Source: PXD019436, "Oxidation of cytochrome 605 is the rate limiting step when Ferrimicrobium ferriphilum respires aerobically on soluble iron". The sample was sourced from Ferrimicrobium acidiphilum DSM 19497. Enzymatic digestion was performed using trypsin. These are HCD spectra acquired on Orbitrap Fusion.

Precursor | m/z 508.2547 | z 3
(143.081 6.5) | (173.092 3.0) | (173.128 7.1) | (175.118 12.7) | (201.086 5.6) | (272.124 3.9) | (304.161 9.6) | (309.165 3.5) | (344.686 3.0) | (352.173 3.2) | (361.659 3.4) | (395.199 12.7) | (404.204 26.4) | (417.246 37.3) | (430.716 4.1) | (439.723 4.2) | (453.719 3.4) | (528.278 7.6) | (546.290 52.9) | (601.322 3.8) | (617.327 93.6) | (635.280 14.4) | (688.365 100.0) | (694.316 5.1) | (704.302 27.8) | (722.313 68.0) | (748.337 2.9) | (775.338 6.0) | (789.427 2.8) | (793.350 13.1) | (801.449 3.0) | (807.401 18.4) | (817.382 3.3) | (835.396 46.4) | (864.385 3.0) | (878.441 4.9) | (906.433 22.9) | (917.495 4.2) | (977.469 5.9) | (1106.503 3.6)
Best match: GERYESIAAEIER
ID confidence: secure, 99%
Modifications: none
Theoretical neutral mass: 1521.7423 Da
Explained intensity: 86%
Cleavages seen: 8 of 12
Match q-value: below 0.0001
From protein: Phospho-2-dehydro-3-deoxyheptonate aldolase (aroH1, A0A0D8FY20)
Location: 196-208
Order not fixed by the main ion series: G1-E5
Fragment assignments: 688.37 is y6, 617.33 is y5, 722.31 is b6, 546.29 is y4, 835.40 is b7, 417.25 is y3, 704.30 is b6-H2O, 906.43 is b8, 807.40 is a7, 635.28 is b5, 175.12 is y1, 304.16 is y2, 528.28 is y4-H2O, 143.08 is internal AA, 977.47 is b9, 201.09 is internal AE, 694.32 is a6, 878.44 is a8, 272.12 is internal AAE, 1106.50 is b10, 309.17 is y5++, 453.72 is b8++, 361.66 is b6++, 817.38 is b7-H2O, 173.09 is internal AE-CO, 801.45 is y7, 344.69 is y6++